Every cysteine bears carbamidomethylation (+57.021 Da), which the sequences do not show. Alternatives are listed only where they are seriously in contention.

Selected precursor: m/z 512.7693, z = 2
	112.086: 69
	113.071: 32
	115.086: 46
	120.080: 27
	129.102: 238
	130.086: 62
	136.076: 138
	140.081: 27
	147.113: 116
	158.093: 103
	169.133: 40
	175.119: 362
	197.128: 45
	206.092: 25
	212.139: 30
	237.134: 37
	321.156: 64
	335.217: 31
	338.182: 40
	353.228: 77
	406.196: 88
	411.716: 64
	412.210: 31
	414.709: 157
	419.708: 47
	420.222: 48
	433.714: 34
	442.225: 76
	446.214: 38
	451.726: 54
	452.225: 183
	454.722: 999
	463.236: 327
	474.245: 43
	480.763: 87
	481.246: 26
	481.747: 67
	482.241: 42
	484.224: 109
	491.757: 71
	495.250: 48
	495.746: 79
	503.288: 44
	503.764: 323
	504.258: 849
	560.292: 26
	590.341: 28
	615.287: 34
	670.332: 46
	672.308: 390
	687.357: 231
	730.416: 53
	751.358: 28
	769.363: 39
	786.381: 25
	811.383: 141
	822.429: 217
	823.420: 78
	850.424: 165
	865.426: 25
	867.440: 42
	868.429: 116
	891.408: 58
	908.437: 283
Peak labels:
ion	m/z
y1 +R	175.119
y2 +Y	338.182
y3 +N	452.225
y4 +Y	615.287
y5 +G	672.308
y6^2 +R	414.709
y7^2 +P	463.236
b2 +VP	197.128
b3 +R	353.228
b6 +GYN	687.357
b7 +Y	850.424
y1-17	158.093
y2-17	321.156
y6-17	811.383
y6-17^2	406.196
y7-17	908.437
y7-17^2	454.722
b3-18	335.217
b6-17	670.332
a2	169.133
a7	822.429
p-18^2	503.764
p-17^2	504.258
PRGY internal	474.245
immonium R-17	112.086
immonium Y	136.076
Peptide: VPRGYNYR, 99%
Elemental formula: C46H69N15O12
Calculated mass: 1023.5250 Da
Precursor mass error: -0.9 ppm
Intensity explained: 72%
Bonds covered: 7 of 7
Observed mass: 1023.524 Da
Stretches of unproven order: none

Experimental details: The sample: run type: standard. The experiment used HCD for fragmentation. Sample: chemically synthesised peptides.